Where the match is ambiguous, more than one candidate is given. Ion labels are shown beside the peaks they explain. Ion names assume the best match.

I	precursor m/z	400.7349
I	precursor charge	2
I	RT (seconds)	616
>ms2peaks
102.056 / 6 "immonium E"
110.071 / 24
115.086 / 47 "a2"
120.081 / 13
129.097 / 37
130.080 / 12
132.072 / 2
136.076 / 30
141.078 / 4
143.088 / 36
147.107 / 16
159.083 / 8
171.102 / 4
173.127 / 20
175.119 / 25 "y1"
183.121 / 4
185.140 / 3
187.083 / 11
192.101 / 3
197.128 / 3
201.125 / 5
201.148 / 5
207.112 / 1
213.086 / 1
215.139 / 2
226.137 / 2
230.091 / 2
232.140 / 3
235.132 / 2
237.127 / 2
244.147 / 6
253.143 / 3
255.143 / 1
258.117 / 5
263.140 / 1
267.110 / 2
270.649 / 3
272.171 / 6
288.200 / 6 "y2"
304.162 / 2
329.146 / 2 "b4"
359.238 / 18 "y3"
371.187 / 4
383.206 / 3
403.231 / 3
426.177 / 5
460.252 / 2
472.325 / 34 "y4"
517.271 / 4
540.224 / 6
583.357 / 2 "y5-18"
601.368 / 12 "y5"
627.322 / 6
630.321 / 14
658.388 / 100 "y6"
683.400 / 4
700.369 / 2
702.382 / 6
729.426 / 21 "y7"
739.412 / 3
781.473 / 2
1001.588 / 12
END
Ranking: {"AAGELALR": "99%"}
PTMs: none; Calculated mass: 799.4552 Da; Error: +0.1 ppm; Bonds covered: 7 of 7; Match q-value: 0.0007; Neutral mass: 799.455 Da

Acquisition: Enzyme: trypsin.